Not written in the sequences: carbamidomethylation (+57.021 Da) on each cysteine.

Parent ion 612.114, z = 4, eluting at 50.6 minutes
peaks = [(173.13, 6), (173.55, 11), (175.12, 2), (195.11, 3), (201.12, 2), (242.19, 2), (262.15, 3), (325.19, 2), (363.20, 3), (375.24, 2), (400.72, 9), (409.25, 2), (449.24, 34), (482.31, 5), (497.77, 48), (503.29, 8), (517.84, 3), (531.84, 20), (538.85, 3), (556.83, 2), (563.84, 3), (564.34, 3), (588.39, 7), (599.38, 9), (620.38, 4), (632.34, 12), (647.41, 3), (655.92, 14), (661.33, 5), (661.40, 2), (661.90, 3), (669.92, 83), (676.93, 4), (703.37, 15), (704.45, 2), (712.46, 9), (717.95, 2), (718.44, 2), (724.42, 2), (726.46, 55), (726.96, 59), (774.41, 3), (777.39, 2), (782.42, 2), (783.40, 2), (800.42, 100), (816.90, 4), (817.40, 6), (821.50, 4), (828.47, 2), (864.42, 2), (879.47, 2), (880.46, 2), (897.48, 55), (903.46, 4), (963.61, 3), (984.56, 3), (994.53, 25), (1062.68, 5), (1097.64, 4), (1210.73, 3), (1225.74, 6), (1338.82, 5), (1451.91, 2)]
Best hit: IKGLVRAPQVYILPPPAEQLSR (confidence 99%)
Chemical formula: C113H189N31O29; Theoretical neutral mass: 2444.4267 Da; Bond coverage: 14 of 21; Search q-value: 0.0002; Observed mass: 2444.427 Da; Stretches of unproven order: I1-K2, G3-Q9
Fragment annotation: int LS-CO at 173.13 | y1 at 175.12 | int PP at 195.11 | int LS at 201.12 | b2 at 242.19 | y2 at 262.15 | int PQV at 325.19 | int PPPA at 363.20 | y3 at 375.24 | y7^2 at 400.72 | b11^3 at 409.25 | y8^2 at 449.24 | b9^2 at 482.31 | y9^2 at 497.77 | y4 at 503.29 | b10^2 at 531.84 | y5 at 632.34 | b12-NH3^2 at 661.40 | b12^2 at 669.92 | y6 at 703.37 | b13-NH3^2 at 717.95 | b13-NH3^2 isotope at 718.44 | b13^2 at 726.46 | b13^2 isotope at 726.96 | y7-H2O at 782.42 | y7-NH3 at 783.40 | y7 at 800.42 | y8-H2O at 879.47 | y8-NH3 at 880.46 | y8 at 897.48 | b9 at 963.61 | y9 at 994.53 | b10 at 1062.68 | b11 at 1225.74 | b12 at 1338.82 | b13 at 1451.91

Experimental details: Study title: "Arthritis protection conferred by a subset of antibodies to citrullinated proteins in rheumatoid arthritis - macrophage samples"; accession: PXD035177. This sample is of Mus musculus origin. The sample: material: macrophage protein extract; treatment: LPS stimulation overnight; dose: 500 ng/ml LPS; extract: immunoprecipitation with biotinylated monoclonal antibody. For digestion, trypsin was used. Which instrument and fragmentation? Orbitrap Fusion Lumos and HCD.